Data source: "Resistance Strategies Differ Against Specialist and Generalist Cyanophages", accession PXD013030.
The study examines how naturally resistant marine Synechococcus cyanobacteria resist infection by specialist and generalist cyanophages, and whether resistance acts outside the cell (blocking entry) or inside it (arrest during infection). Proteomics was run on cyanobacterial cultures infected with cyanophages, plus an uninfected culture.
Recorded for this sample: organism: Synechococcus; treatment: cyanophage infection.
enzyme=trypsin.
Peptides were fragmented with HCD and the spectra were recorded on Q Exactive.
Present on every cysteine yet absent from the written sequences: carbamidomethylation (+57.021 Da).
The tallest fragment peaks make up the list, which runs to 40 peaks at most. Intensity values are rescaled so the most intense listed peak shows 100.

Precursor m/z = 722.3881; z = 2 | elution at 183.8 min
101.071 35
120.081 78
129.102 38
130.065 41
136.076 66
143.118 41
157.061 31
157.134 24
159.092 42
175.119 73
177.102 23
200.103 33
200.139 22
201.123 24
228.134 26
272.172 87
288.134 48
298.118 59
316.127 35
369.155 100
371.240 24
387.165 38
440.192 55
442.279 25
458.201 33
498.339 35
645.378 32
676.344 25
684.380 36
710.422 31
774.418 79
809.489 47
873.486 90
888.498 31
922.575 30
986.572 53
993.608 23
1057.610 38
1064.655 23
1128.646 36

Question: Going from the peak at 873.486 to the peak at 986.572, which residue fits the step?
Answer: The interval measures 113.086 and matches leucine or isoleucine (L/I), residue mass 113.084.

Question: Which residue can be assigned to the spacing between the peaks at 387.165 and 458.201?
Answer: A residue mass of 71.037, that of alanine (A), matches the observed gap of 71.036.

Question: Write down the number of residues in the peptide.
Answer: A total of 12 residues.

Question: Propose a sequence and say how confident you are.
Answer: EWAALVEM[+15.9949]PLIR
Certainty: 99%

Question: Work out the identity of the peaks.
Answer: 175.119 y1, 498.339 y4, 645.378 y5, 774.418 y6, 873.486 y7, 986.572 y8, 1057.610 y9, 1128.646 y10, 316.127 b2, 387.165 b3, 458.201 b4, 710.422 y6-CH4SO, 809.489 y7-CH4SO, 922.575 y8-CH4SO, 993.608 y9-CH4SO, 298.118 b2-H2O, 369.155 b3-H2O, 440.192 b4-H2O, 288.134 a2, 159.092 Imm-W

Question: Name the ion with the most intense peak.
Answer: The ion observed at m/z 369.155 is b3-H2O. It represents the first 3 residues (EWA), charge 1+ after loss of water.

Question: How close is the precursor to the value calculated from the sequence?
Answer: m/z calculated: 722.3869. Resulting error: +1.7 ppm.